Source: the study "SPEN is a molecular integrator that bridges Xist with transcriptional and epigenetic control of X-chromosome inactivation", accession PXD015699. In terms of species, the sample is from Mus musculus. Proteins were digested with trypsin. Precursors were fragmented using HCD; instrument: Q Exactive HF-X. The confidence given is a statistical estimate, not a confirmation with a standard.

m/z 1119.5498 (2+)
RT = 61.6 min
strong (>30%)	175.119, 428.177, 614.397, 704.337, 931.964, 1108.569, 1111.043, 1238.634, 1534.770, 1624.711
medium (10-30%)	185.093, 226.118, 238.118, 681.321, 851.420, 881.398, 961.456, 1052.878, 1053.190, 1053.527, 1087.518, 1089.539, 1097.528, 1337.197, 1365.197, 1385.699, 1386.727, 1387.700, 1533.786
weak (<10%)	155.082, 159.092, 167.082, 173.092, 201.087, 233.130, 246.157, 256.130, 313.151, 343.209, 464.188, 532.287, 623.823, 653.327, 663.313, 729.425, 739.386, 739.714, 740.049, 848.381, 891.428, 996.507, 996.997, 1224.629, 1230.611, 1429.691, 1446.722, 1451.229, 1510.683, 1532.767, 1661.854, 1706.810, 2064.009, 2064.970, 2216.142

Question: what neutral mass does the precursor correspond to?
First m/z − 1.00728, then × 2: 2237.085 Da.

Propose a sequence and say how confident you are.
LFDRGDFYTAHGEDALLAAR
Estimated confidence: 99%

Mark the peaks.
y1 175.119, y2 246.157, y6 614.397, y7 729.425, y12 1224.629, y13 1387.700, y14 1534.770, y16 1706.810, y17 2+ 931.964, b4 532.287, b6 704.337, b7 851.420, b14 1624.711, b15 2+ 848.381, b17 2+ 961.456, b19 2064.009, precursor-NH3 2+ 1111.043

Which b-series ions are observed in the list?
b4, b6, b7, b14, b15, b17 and b19.

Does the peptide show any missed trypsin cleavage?
Total missed: 1 (after R4).